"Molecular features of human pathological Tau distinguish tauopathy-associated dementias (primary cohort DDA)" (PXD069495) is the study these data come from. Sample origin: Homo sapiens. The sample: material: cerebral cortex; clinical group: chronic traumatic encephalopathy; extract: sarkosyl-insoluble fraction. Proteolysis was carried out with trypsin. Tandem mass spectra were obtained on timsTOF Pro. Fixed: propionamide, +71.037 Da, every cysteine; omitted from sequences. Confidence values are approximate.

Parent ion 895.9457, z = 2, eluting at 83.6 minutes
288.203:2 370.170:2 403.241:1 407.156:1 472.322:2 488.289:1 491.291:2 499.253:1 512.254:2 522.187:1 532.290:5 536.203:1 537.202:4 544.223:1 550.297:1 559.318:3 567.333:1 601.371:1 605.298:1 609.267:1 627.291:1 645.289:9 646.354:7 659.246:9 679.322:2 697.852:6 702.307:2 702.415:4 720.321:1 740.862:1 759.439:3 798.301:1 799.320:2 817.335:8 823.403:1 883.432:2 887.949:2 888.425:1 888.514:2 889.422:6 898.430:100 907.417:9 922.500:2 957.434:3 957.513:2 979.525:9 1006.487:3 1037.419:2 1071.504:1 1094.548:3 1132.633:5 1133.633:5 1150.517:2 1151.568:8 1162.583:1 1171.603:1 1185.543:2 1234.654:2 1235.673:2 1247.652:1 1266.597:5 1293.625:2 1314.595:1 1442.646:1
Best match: PSANCDPFSVTEALIR
Probability: 0.90
Chemical formula: C77H123N21O26S
Monoisotopic mass: 1789.8669 Da
Explained intensity: 13%
Bonds covered: 8 of 15
From protein: Glutamine synthetase (GLUL, P15104)
Organism: Homo sapiens
Measured neutral mass: 1789.877 Da
Assignments:
- 659.25: b6
- 1133.63: y10 iso1
- 1132.63: y10
- 702.42: y6
- 472.32: y4
- 370.17: b4
- 288.20: y2
- 888.51: y8
- 544.22: b5
- 1247.65: y11
- 601.37: y5